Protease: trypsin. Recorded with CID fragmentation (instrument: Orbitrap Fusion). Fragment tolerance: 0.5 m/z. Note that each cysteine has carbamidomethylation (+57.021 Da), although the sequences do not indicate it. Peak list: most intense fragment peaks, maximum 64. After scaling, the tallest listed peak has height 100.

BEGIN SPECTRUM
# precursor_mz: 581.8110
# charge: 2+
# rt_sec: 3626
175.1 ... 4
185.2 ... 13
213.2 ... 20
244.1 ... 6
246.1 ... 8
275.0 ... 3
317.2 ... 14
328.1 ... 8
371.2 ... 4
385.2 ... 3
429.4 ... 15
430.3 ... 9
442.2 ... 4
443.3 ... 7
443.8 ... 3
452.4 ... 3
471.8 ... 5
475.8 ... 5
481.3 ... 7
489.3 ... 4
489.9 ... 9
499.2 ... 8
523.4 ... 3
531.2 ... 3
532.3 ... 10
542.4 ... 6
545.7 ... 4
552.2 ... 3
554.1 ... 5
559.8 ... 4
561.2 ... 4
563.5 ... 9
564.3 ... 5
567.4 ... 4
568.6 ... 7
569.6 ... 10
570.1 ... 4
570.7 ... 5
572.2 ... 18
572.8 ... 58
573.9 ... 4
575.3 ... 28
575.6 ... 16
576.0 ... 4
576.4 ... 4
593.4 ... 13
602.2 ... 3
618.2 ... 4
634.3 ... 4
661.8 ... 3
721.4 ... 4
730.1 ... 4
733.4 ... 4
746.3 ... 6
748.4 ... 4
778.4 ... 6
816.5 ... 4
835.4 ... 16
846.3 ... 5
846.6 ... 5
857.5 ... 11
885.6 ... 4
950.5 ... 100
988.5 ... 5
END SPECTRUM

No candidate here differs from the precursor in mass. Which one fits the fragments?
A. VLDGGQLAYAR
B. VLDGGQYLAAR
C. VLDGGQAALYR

Candidate B: VLDGGQYLAAR.

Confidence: firm, 99%
Explained peaks: 175.1 is y1, 246.1 is y2, 317.2 is y3, 430.3 is y4, 593.4 is y5, 721.4 is y6, 778.4 is y7, 835.4 is y8, 950.5 is y9, 475.8 is y9²⁺, 532.3 is y10²⁺, 213.2 is b2, 328.1 is b3, 385.2 is b4, 442.2 is b5, 733.4 is b7, 988.5 is b10, 185.2 is a2, 542.4 is a6, 572.8 is p-H2O²⁺